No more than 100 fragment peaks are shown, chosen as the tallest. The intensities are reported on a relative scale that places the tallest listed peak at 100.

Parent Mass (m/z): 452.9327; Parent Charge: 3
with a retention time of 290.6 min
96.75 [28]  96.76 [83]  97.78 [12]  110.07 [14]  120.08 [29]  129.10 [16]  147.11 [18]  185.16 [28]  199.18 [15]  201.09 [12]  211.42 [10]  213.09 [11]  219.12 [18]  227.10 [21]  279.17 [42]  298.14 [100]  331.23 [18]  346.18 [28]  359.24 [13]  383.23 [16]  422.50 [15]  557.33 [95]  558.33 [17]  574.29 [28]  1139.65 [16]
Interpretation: M(+15.99)VVLDLIPEAIK, probability 90%
Modified residues: oxidation on M1
Precursor mass error: +2.1 ppm
Share of listed intensity explained: 52%
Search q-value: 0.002
Order not shown by the fragments: M1-V3, L4-D5, P8-E9, A10-I11
Peak assignments: 129.10 = y_1-H2O; 147.11 = y_1; 219.12 = a_2; 279.17 = y_5++; 298.14 = PEA internal; 331.23 = y_3; 346.18 = b_3; 557.33 = y_5; 574.29 = b_5

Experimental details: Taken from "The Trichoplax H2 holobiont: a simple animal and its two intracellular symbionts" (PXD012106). The sample derives from Trichoplax sp. H2. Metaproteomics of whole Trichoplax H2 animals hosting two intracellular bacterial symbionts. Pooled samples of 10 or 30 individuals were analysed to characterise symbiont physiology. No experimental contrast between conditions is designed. Conditions of this sample: material: whole animals. The proteins were cleaved with trypsin. Acquisition: HCD on Q Exactive.